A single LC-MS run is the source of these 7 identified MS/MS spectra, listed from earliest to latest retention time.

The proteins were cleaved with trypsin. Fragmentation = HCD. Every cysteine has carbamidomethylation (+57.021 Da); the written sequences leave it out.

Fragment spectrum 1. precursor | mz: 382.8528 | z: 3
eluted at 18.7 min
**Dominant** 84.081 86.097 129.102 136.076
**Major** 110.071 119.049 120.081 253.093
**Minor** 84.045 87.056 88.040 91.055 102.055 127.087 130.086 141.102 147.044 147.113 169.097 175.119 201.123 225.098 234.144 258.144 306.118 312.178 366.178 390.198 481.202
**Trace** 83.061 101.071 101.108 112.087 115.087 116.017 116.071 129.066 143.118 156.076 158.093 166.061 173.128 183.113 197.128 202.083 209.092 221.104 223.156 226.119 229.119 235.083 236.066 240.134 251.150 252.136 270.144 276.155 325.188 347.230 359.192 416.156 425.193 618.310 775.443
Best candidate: YDHIDINEK
Confidence in the match: 0.98
Modified residues: none; Mass error: +1.1 ppm; Explained intensity: 64%; Order taken from the database: Y1-H3, D5-I6
Annotation:
- 84.045: Imm-E-H2O
- 84.081: Imm-K-NH3
- 86.097: Imm-L/I
- 87.056: Imm-N
- 88.040: Imm-D
- 101.108: Imm-K
- 102.055: Imm-E
- 110.071: Imm-H
- 129.102: y1-H2O
- 130.086: y1-NH3
- 136.076: Imm-Y
- 147.113: y1
- 258.144: y2-H2O
- 276.155: y2
- 366.178: int DHI
- 390.198: y3
- 416.156: b3
- 481.202: int DHID
- 618.310: y5

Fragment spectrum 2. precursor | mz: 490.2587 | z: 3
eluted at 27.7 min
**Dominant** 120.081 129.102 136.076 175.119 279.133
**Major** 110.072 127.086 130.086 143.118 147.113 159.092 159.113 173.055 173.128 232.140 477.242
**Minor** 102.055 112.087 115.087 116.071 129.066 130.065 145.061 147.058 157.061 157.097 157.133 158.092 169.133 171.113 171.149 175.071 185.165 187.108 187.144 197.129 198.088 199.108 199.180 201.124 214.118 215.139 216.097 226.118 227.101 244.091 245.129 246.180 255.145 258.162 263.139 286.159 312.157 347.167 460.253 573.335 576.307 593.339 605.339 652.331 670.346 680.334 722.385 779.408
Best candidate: KPVDETPELLDGR
Confidence in the match: 0.90
Modified residues: none; Mass error: -1.8 ppm; Explained intensity: 17%; Order taken from the database: K1-T6, P7-E8
Annotation:
- 102.055: Imm-E
- 112.087: Imm-R-NH3
- 158.092: y1-NH3
- 175.119: y1
- 232.140: y2
- 347.167: y3
- 460.253: y4
- 573.335: y5
- 652.331: b6-H2O
- 670.346: b6

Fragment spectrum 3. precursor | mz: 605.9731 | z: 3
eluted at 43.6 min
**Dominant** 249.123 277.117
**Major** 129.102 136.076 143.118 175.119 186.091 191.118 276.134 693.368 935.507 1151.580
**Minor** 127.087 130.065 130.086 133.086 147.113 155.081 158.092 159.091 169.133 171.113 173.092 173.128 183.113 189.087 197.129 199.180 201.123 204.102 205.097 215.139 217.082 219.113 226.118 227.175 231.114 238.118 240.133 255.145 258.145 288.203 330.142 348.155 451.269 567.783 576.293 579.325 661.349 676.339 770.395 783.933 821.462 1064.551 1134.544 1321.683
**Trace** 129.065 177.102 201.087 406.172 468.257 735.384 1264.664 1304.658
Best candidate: FEAFGLSENKNQYLR
Confidence in the match: 0.99
Modified residues: none; Mass error: +1.3 ppm; Explained intensity: 76%; Order taken from the database: F1-E2
Annotation:
- 136.076: Imm-Y
- 143.118: int GL-CO
- 158.092: y1-NH3
- 171.113: int GL
- 173.092: int EA-CO
- 173.128: int LS-CO
- 175.119: y1
- 177.102: int FG-CO
- 183.113: int LS-H2O
- 189.087: int SE-CO
- 191.118: int AF-CO
- 201.087: int EA
- 201.123: int LS
- 205.097: int FG
- 217.082: int SE
- 219.113: int AF
- 240.133: int GLS-H2O
- 249.123: a2
- 258.145: int GLS
- 276.134: int AFG
- 277.117: b2
- 288.203: y2
- 330.142: b3-H2O
- 348.155: b3
- 406.172: int NQY
- 451.269: y3
- 468.257: y7++
- 567.783: y9-NH3++
- 576.293: y9++
- 579.325: y4
- 661.349: y11++
- 676.339: y5-NH3
- 693.368: y5
- 770.395: y13++
- 821.462: y6
- 935.507: y7
- 1064.551: y8
- 1134.544: y9-NH3
- 1151.580: y9
- 1264.664: y10
- 1304.658: y11-NH3
- 1321.683: y11

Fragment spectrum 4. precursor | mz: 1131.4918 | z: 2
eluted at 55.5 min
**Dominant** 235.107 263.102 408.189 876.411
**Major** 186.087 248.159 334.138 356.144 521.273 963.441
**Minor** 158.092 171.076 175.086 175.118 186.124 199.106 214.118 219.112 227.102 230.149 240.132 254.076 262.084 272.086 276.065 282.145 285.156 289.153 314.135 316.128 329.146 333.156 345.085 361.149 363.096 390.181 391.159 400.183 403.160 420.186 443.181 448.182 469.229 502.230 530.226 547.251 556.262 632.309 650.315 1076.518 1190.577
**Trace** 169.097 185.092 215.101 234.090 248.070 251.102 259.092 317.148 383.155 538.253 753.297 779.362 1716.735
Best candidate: DFANVDCSYNLSPEELCTK
Confidence in the match: 0.99
Modified residues: only the fixed ones; Mass error: +3.3 ppm; Explained intensity: 87%; Order taken from the database: D1-F2, D6-Y9, T18-K19
Annotation:
- 158.092: int AN-CO
- 185.092: int SP
- 186.087: int AN
- 186.124: int NV-CO
- 199.106: int PE-CO
- 214.118: int NV
- 215.101: int VD
- 219.112: int FA
- 227.102: int PE
- 230.149: y2-H2O
- 234.090: int CT-CO
- 235.107: a2
- 248.070: int CS
- 248.159: y2
- 251.102: int SY
- 259.092: int EE
- 262.084: int CT
- 263.102: b2
- 276.065: int DC
- 285.156: int ANV
- 314.135: int SPE
- 316.128: b3-H2O
- 329.146: int NVD
- 333.156: int FAN
- 334.138: b3
- 345.085: int DCS-H2O
- 356.144: int PEE
- 363.096: int DCS
- 390.181: y3-H2O
- 391.159: y3-NH3
- 400.183: int ANVD
- 403.160: int ELC
- 408.189: y3
- 420.186: a4
- 448.182: b4
- 469.229: int PEEL
- 521.273: y4
- 530.226: b5-NH3
- 547.251: b5
- 632.309: y5-H2O
- 650.315: y5
- 779.362: y6
- 876.411: y7
- 963.441: y8
- 1076.518: y9
- 1190.577: y10

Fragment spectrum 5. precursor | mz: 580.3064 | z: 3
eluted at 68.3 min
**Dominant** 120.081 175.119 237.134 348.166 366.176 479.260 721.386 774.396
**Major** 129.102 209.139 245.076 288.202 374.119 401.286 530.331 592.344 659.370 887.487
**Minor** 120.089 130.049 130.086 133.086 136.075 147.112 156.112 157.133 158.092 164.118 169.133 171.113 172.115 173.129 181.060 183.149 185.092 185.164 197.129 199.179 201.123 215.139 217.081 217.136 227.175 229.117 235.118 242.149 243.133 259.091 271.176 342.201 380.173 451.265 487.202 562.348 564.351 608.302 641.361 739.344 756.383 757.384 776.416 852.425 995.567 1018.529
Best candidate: HVEIIEMIDEELIR
Confidence in the match: 0.99
Modified residues: none; Mass error: +0.1 ppm; Explained intensity: 77%; Order taken from the database: H1-V2
Annotation:
- 158.092: y1-NH3
- 175.119: y1
- 199.179: int II-CO
- 201.123: int VE-CO
- 209.139: a2
- 215.139: int EI-CO
- 217.081: int DE-CO
- 227.175: int II
- 229.117: int VE
- 237.134: b2
- 243.133: int EI
- 245.076: int DE
- 259.091: int EE
- 271.176: y2-NH3
- 288.202: y2
- 342.201: int VEI
- 348.166: b3-H2O
- 366.176: b3
- 374.119: int DEE
- 401.286: y3
- 451.265: a4
- 479.260: b4
- 487.202: int IDEE
- 530.331: y4
- 564.351: a5
- 592.344: b5
- 641.361: y5-H2O
- 659.370: y5
- 721.386: b6
- 756.383: y6-H2O
- 774.396: y6
- 852.425: b7
- 887.487: y7
- 1018.529: y8

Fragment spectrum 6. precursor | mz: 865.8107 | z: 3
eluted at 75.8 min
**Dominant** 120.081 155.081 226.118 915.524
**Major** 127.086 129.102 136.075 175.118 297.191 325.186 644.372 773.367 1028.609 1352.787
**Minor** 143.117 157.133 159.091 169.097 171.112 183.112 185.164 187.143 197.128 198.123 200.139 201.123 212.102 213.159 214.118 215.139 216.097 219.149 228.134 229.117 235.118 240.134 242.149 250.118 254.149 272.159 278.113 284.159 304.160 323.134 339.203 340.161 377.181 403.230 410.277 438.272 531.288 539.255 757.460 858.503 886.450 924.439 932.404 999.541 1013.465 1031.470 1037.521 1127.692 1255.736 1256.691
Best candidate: STLGSQGWDVIVPGAVLGTLLQVER
Confidence in the match: 0.98
Modified residues: none; Mass error: +1.3 ppm; Explained intensity: 44%; Order taken from the database: S1-D9, I11-V12, G14-V16
Annotation:
- 159.091: Imm-W
- 175.118: y1
- 226.118: int PGA
- 228.134: int GAV
- 254.149: int VPG
- 272.159: int TLG
- 284.159: b3-H2O
- 304.160: y2
- 325.186: int VPGA
- 403.230: y3
- 438.272: int PGAVL
- 531.288: y4
- 644.372: y5
- 757.460: y6
- 858.503: y7
- 915.524: y8
- 932.404: b9
- 1013.465: b10-H2O
- 1028.609: y9
- 1031.470: b10
- 1255.736: y12
- 1352.787: y13

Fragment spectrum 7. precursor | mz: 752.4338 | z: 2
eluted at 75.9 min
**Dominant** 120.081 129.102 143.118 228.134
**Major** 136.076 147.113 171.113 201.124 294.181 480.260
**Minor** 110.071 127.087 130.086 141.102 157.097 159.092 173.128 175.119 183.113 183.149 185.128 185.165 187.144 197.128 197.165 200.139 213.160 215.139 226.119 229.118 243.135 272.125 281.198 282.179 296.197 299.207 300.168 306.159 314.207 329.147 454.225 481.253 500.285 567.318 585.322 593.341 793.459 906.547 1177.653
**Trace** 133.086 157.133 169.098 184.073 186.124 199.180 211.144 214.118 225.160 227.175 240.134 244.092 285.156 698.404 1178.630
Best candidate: GLGVGDVISLLWFK
Confidence in the match: 0.99
Modified residues: none; Mass error: +2.2 ppm; Explained intensity: 69%; Order taken from the database: G1-L2, G5-V7, S9-L10
Annotation:
- 120.081: Imm-F
- 129.102: y1-H2O
- 130.086: y1-NH3
- 143.118: a2
- 147.113: y1
- 157.097: int GV
- 159.092: Imm-W
- 171.113: b2
- 173.128: int IS-CO
- 183.113: int IS-H2O
- 185.165: int VI-CO
- 199.180: int LL-CO
- 200.139: a3
- 201.124: int IS
- 213.160: int VI
- 214.118: int GVG
- 227.175: int LL
- 228.134: b3
- 272.125: int VGD
- 294.181: y2
- 296.197: int ISL-H2O
- 314.207: int ISL
- 329.147: int GVGD
- 480.260: y3
- 500.285: int SLLW
- 593.341: y4
- 793.459: y6
- 906.547: y7
- 1177.653: y10